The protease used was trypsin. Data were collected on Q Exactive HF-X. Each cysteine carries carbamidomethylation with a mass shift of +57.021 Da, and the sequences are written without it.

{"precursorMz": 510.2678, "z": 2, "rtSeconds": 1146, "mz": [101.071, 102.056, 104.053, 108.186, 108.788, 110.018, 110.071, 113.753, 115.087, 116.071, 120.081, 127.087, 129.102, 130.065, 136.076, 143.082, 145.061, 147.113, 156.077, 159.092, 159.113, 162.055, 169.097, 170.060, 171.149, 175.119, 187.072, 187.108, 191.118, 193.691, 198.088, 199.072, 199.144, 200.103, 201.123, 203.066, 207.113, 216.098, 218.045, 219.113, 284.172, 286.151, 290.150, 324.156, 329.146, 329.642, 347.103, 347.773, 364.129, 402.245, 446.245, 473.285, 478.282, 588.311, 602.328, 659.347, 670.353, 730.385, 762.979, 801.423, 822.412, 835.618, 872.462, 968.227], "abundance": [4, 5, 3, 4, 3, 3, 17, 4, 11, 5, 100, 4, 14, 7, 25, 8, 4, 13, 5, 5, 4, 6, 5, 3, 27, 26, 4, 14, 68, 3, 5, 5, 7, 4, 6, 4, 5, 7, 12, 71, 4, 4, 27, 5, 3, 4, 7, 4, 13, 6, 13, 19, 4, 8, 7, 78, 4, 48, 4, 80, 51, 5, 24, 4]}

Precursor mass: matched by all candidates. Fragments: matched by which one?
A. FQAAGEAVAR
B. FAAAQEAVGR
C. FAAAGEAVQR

The answer is FAAAGEAVQR, option C.

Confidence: 0.99
What each peak is: {"Imm-Q": 101.07, "Imm-E": 102.06, "AA-CO internal": 115.09, "Imm-F": 120.08, "AA internal": 143.08, "y(1)": 175.12, "GE internal": 187.07, "a(2)": 191.12, "AAG internal": 200.10, "b(2)": 219.11, "y(2)-NH3": 286.15, "b(3)": 290.15, "AAGE internal": 329.15, "y(3)": 402.25, "y(4)": 473.29, "y(5)": 602.33, "y(6)": 659.35, "y(7)": 730.39, "y(8)": 801.42, "y(9)": 872.46}